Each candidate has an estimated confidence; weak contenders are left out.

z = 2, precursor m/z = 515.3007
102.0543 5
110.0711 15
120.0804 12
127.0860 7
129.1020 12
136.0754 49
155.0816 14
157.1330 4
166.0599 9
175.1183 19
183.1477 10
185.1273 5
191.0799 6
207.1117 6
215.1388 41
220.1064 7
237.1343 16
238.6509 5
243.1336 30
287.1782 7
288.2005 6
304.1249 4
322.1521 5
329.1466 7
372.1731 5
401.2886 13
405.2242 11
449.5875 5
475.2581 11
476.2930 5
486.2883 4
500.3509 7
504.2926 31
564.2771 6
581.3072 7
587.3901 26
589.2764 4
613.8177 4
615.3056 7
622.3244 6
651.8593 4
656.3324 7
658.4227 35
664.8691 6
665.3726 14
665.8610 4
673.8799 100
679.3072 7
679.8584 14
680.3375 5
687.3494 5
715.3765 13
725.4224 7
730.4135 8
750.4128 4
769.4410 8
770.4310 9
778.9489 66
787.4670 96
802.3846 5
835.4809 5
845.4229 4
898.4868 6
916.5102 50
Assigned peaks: imm(E) = 102.0543; y1 = 175.1183; a2 = 215.1388; b2 = 243.1336; y2 = 288.2005; b3 = 372.1731; y3 = 401.2886; y4 = 500.3509; y5 = 587.3901; y6 = 658.4227; y7-NH3 = 770.4310; y7 = 787.4670; y8-H2O = 898.4868; y8 = 916.5102
Best candidate: IEEASVLLR (99%)
Elemental formula: C45H80N12O15; Calculated monoisotopic mass: 1028.5866 Da; Cleavages seen: 8 of 8; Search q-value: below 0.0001; Neutral mass: 1028.587 Da; Order not shown by the fragments: none

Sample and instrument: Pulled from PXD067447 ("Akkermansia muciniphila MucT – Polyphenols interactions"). Sample: Akkermansia muciniphila ATCC BAA-835. Conditions of this sample: strain: MucT (ATCC BAA-835); material: cells; medium: basal medium; treatment: vehicle control; time: 21 h. Cleavage enzyme: trypsin. Spectra from Orbitrap Exploris 480, fragmentation method HCD.